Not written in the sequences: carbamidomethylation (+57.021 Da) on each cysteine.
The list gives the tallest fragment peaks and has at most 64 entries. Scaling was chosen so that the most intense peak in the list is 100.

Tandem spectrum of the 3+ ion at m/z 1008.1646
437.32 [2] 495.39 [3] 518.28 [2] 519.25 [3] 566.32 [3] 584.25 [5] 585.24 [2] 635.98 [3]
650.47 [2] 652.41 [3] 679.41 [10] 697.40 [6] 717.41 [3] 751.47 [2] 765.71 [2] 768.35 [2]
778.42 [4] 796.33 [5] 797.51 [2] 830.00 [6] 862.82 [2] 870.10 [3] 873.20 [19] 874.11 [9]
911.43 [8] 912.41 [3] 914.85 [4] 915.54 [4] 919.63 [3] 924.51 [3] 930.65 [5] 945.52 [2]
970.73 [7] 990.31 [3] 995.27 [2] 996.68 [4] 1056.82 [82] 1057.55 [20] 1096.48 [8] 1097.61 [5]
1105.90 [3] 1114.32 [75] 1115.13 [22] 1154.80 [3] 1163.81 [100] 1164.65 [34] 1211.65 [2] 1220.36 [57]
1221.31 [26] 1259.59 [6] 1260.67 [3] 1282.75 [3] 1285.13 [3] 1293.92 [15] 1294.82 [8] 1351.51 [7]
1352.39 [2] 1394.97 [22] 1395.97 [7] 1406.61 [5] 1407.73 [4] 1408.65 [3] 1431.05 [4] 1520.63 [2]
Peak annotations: 717.41: y6+; 765.71: y14++; 830.00: y15++; 1056.82: y19++; 1114.32: y20++; 1163.81: y21++; 1220.36: y22++; 1293.92: y23++; 1394.97: y25++; 437.32: b4+; 584.25: b5+; 697.40: b6+; 796.33: b7+; 911.43: b8+; 566.32: b5-H2O+; 778.42: b7-H2O+; 679.41: b6-H2O+ or y12++; 797.51: b7+ isotope; 912.41: b8+ isotope
Assignment: YASDFIVDPWGLETASPNDVQLQSNKK (very strong, 99%)
PTMs: none | Monoisotopic mass: 3021.4720 Da | Error: -0.0 ppm | Matched intensity: 60% | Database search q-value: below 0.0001 | Source protein: Transporter (CGI_10011255, K1RLB2) | Order not fixed by the main ion series: Y1-A2, S3-D4, P9-L12, T14-Q21, L22-K27

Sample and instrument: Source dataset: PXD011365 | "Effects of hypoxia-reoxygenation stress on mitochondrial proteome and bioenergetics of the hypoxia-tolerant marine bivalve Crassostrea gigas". Sample: Magallana gigas. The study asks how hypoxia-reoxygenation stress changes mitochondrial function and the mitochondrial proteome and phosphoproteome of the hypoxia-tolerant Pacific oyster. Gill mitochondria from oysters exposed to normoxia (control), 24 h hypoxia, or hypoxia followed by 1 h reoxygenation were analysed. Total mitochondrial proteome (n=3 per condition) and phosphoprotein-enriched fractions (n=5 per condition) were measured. Sample conditions: material: gill mitochondria; extract: phosphoprotein-enriched mitochondrial proteins. Protease: trypsin. The fragment scans are low resolution (about ±0.5 m/z).